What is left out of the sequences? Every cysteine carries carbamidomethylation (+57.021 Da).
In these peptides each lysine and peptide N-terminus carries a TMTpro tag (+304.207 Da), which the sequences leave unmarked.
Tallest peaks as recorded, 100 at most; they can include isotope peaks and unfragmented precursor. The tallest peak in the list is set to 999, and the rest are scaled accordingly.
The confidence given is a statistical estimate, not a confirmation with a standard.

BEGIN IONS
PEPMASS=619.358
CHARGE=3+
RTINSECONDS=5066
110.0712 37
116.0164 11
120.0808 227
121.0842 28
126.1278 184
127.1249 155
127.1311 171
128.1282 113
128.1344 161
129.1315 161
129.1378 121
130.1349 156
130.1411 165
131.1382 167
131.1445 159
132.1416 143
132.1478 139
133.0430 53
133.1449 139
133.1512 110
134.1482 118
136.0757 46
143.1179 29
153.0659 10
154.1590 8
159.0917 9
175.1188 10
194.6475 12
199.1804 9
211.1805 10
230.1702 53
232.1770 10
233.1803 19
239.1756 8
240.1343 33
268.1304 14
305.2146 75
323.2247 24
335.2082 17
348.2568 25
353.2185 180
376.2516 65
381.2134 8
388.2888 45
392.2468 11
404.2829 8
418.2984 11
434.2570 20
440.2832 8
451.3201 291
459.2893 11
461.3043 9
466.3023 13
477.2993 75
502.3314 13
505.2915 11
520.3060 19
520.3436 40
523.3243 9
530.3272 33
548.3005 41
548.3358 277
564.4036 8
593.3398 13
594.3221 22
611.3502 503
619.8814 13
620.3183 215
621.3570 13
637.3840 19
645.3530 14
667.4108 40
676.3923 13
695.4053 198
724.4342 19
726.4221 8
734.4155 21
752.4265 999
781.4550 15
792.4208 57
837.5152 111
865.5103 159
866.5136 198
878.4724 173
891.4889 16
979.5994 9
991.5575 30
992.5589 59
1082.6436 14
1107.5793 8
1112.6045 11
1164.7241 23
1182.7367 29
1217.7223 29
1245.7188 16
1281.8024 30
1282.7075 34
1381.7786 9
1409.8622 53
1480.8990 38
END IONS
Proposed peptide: ATAFGILN[-17.0265]GLCK, 0.75; alternatively something unlisted, 0.25
Observed mass: 1855.052 Da
What each peak is:
752.4265	b5
611.3502	y2
451.3201	y1
548.3358	b3
120.0808	imm. F
695.4053	b4
126.1278	tag reporter
878.4724	y5
127.1311	tag reporter
131.1382	tag reporter
130.1411	tag reporter
129.1315	tag reporter
128.1344	tag reporter
131.1445	tag reporter
865.5103	b6
130.1349	tag reporter
127.1249	tag reporter
132.1416	tag reporter
133.1449	tag reporter
132.1478	tag reporter
129.1378	tag reporter
134.1482	tag reporter
128.1282	tag reporter
837.5152	a6
133.1512	tag reporter
305.2146	tag ion
477.2993	b2
376.2516	b1
133.0430	imm. C(cam)
667.4108	a4
520.3436	a3
530.3272	b3-H2O
991.5575	y6
1217.7223	a10
121.0842	imm. F 13C
348.2568	a1
594.3221	y2-NH3
734.4155	b5-H2O
724.4342	y3
1245.7188	b10
781.4550	y4
268.1304	int(LN[-17.0265]G)
593.3398	y2-H2O
459.2893	b2-H2O
381.2134	int(GILN[-17.0265])

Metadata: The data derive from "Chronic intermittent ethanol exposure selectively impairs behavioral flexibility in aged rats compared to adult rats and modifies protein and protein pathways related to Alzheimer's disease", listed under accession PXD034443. The sample was prepared from Rattus norvegicus. Sample conditions: material: hippocampus; time: young adult (8 weeks old at start); tmt mix: ethanol gavage and water gavage rats; fraction: 13. Enzymatic digestion was performed using trypsin. The instrument in this experiment was Q Exactive HF.